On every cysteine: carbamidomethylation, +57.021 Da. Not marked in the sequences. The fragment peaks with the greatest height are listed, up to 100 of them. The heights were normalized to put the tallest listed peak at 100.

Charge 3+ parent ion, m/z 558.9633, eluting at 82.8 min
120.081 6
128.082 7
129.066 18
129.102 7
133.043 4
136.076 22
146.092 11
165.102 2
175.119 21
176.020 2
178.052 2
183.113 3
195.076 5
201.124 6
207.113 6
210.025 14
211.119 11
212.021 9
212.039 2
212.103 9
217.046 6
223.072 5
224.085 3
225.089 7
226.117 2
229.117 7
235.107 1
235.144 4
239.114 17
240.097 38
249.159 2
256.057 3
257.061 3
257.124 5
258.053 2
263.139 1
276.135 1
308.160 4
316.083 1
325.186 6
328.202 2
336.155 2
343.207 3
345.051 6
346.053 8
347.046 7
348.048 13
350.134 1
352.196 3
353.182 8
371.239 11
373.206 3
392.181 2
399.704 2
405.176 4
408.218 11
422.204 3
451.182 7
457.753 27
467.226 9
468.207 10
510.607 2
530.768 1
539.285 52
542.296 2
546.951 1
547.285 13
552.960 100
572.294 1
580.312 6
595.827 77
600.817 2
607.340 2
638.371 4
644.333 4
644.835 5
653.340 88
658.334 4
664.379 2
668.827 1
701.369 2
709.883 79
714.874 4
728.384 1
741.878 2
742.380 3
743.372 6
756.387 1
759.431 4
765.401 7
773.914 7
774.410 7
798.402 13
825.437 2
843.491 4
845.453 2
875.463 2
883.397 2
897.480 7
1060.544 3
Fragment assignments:
175.119,y1
371.239,y3
328.202,y5++
408.218,y6++
457.753,y7++
539.285,y8++
595.827,y9++
653.340,y10++
709.883,y11++
773.914,y12++
257.124,b2
638.371,y5-NH3
798.402,y6-NH3
399.704,y6-NH3++
897.480,y7-NH3
1060.544,y8-NH3
530.768,y8-NH3++
644.333,y10-H2O++
701.369,y11-NH3++
765.401,y12-NH3++
239.114,b2-H2O
240.097,b2-NH3
352.196,b3-H2O
353.182,b3-NH3
467.226,b4-H2O
468.207,b4-NH3
580.312,b5-H2O
743.372,b6-H2O
741.878,b12-H2O++
552.960,prec-H2O+++
201.124,internal LD-CO
229.117,internal LD
235.144,internal YV-CO
263.139,internal YV
392.181,internal DLY
133.043,immonium C(cam)
136.076,immonium Y
644.835,y10-H2O++ 13C
774.410,y12++ 13C
Hits: {"QQLDLYVCQRPVR": "99%"}
Formula: C72H119N23O21S
Monoisotopic mass: 1673.8672 Da
Mass error: +0.5 ppm
Matched intensity: 72%
Cleavages seen: 10 of 12
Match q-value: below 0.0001
Protein match: Isocitrate dehydrogenase [NADP] (icd, Q02NB5)
Location: 122-134
Order taken from the database: Q9-R10, P11-V12

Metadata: The sample was prepared from Pseudomonas aeruginosa PAO1. Sample conditions: strain: PAO1; material: cell lysate; medium: iron-starvation medium. Digestion was done with trypsin. Instrument: Q Exactive.